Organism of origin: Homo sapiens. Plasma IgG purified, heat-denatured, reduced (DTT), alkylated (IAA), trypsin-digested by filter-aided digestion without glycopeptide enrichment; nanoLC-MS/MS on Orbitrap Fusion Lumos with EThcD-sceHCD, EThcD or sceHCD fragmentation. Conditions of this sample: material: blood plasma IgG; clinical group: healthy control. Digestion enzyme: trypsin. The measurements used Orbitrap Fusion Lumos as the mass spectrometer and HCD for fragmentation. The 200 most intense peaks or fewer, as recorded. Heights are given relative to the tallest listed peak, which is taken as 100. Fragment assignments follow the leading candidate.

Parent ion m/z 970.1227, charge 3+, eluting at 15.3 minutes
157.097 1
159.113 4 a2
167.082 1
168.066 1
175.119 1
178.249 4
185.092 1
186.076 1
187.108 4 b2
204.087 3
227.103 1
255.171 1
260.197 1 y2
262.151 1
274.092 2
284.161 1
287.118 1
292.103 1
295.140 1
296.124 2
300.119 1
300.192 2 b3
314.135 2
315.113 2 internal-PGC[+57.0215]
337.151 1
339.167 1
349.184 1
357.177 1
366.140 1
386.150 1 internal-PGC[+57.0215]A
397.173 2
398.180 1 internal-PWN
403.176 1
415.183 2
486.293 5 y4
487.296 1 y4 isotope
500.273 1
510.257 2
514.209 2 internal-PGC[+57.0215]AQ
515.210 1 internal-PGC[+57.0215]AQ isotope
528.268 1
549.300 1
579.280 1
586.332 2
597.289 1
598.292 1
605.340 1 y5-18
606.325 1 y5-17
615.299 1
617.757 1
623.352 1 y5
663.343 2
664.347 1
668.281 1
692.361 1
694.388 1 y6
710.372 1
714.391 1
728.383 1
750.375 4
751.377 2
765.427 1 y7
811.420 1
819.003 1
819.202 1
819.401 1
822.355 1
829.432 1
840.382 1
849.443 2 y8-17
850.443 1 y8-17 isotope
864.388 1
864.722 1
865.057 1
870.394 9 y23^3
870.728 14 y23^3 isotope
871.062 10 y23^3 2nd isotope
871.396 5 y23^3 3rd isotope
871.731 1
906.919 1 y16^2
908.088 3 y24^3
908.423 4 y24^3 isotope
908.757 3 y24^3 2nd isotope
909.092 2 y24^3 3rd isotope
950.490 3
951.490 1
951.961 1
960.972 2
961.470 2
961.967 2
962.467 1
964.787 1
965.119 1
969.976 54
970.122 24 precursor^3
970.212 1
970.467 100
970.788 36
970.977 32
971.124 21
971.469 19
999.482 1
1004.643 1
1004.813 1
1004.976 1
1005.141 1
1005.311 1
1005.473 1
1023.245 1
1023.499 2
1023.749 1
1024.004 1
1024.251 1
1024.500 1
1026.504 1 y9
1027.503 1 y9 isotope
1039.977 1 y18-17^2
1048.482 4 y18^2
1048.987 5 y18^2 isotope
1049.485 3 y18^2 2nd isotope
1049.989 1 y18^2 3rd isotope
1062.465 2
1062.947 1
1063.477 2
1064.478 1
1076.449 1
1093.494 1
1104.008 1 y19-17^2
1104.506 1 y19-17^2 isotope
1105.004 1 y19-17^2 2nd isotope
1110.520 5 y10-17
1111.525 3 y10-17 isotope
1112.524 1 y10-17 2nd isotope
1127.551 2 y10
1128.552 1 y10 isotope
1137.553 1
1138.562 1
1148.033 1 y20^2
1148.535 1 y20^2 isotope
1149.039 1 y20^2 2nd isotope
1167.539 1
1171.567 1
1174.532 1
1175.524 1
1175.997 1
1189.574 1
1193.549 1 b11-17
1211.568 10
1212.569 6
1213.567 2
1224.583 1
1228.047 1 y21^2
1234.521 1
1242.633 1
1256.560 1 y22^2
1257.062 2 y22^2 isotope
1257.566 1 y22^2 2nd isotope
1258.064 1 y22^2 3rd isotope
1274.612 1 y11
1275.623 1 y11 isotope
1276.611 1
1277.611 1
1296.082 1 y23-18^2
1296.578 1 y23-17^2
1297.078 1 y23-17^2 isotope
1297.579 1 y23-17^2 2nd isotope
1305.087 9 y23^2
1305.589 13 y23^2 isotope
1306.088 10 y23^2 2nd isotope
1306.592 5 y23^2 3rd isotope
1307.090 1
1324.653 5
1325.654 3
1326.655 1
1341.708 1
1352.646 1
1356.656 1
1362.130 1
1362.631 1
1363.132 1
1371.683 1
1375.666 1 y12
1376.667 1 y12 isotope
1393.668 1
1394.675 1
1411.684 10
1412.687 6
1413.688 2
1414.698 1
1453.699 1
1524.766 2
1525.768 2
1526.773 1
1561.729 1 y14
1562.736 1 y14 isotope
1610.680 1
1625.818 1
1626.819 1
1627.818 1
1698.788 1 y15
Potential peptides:
1. SVLPGC[+57.0215]AQPWNHGETFTC[+57.0215]TAAHPELK (99%)
Theoretical neutral mass: 2907.3432 Da; Mass error: +1.0 ppm; Backbone bonds with an ion: 18 of 25; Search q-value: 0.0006; Cleavage: one end was not made by the enzyme; Residues the ladder does not order: S1-V2, A7-Q8, P9-W10, G13-E14, C18-T19, P23-E24, L25-K26